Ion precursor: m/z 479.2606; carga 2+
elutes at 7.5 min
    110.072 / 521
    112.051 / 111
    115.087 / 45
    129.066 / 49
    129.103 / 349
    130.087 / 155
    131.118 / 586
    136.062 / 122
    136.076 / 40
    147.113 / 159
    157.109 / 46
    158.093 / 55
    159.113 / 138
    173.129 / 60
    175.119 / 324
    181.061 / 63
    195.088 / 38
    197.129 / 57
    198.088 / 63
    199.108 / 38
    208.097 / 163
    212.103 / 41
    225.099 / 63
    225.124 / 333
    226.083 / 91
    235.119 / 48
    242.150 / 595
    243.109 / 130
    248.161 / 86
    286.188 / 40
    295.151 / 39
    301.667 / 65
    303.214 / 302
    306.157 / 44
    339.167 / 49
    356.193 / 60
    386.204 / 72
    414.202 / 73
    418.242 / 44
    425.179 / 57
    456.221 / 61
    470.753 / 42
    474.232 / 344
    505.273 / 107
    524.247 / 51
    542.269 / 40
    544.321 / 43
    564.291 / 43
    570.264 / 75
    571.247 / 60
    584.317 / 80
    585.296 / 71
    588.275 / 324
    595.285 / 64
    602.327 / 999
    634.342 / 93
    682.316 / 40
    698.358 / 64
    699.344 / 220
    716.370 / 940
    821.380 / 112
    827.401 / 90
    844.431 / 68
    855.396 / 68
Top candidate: LQNPSDRK 99%
Modifications: none
Molecular formula: C39H68N14O14
Mass error: +2.8 ppm
Matched intensity: 54%
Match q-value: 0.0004
Taxon: Mus musculus
Precursor neutral mass: 956.507 Da
Residues whose order the peaks leave open: none
Assignments:
ion	m/z
y1-H2O	129.103
y1-NH3	130.087
y1	147.113
internal NP	212.103
b2-NH3	225.124
b2	242.150
internal QN	243.109
y2-NH3	286.188
y5++	301.667
y2	303.214
b3-NH3	339.167
b3	356.193
y7-NH3++	414.202
y3	418.242
internal PSDR	456.221
y4	505.273
y5-H2O	584.317
y5-NH3	585.296
y5	602.327
y6-H2O	698.358
y6-NH3	699.344
y6	716.370
y7-NH3	827.401
y7	844.431

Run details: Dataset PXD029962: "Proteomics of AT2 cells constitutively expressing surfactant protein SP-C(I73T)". Species of origin: Mus musculus. Experimental condition: strain: C57BL/6J; material: isolated lung alveolar type 2 cells; genotype: wild type (WT/CreERT). Digestion enzyme: trypsin. Spectra from Q Exactive HF, fragmentation method HCD.